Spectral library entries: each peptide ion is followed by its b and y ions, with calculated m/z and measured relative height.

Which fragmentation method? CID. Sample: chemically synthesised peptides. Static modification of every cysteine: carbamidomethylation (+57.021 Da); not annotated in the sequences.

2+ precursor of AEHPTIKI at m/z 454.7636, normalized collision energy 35
132.102  16 y1
201.087  65 b2
218.103  1 b4++
260.197  108 y2
286.194  18 y5++
325.169  4 b6++
338.146  397 b3
354.724  1000 y6++
373.281  24 y3
389.216  186 b7++
419.245  27 y7++
435.199  7 b4
474.329  31 y4
536.246  36 b5
571.381  688 y5
649.330  420 b6
708.440  177 y6
777.425  180 b7
837.483  2 y7

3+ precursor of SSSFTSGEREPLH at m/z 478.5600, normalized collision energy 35
156.077  11 y1
175.071  57 b2
183.610  1 y3++
248.132  1 y4++
262.103  10 b3
269.161  1 y2
326.182  5 y5++
366.214  7 y3
390.704  5 y6++
409.172  110 b4
419.214  30 y7++
462.730  101 y8++
470.212  22 b9++
495.256  1 y4
510.219  8 b5
513.254  561 y9++
583.260  2 b11++
586.788  318 y10++
597.251  3 b6
630.304  1000 y11++
639.802  13 b12++
651.357  35 y5
654.273  1 b7
673.820  56 y12++
783.316  2 b8
837.421  1 y7
1068.459  1 b10

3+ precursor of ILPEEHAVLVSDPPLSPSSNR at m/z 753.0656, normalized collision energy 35
227.175  28 b2
232.117  2 y4++
280.643  9 y5++
289.162  5 y2
324.159  7 y6++
324.228  7 b3
360.190  7 b6++
376.194  5 y3
429.227  35 y8++
445.243  6 b8++
453.271  8 b4
463.226  8 y4
477.754  1000 y9++
501.785  34 b9++
535.267  63 y10++
551.319  187 b10++
560.279  216 y5
578.783  100 y11++
582.313  14 b5
594.835  23 b11++
628.318  72 y12++
647.311  167 y6
652.348  285 b12++
684.859  90 y13++
700.875  151 b13++
734.394  99 y14++
760.395  21 y7
790.409  14 b7
805.943  150 b15++
838.442  11 y16++
849.459  211 b16++
857.448  147 y8
889.478  90 b8
897.985  15 b17++
902.963  17 y17++
954.500  383 y9
967.484  11 y18++
985.017  20 b19++
1002.562  80 b9
1016.011  260 y19++
1069.527  44 y10
1101.630  99 b10
1156.559  82 y11
1188.662  31 b11
1255.628  7 y12
1303.689  327 b12
1368.712  1 y13
1400.742  2 b13
1467.780  2 y14
1610.879  2 b15
1697.911  1 b16

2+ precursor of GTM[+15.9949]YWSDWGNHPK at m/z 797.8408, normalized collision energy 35
244.166  139 y2
306.112  58 b3
381.224  63 y3
427.201  6 y7++
469.175  109 b4
495.267  61 y4
552.289  357 y5
645.289  114 y10++
655.254  254 b5
676.262  40 b11++
718.806  414 y11++
738.368  1000 y6
742.286  79 b6
769.330  227 y12++
853.395  298 y7
857.313  212 b7
940.427  875 y8
1043.393  100 b8
1100.414  42 b9
1126.506  552 y9
1214.457  31 b10
1289.570  271 y10
1351.516  428 b11
1436.605  12 y11
1448.569  13 b12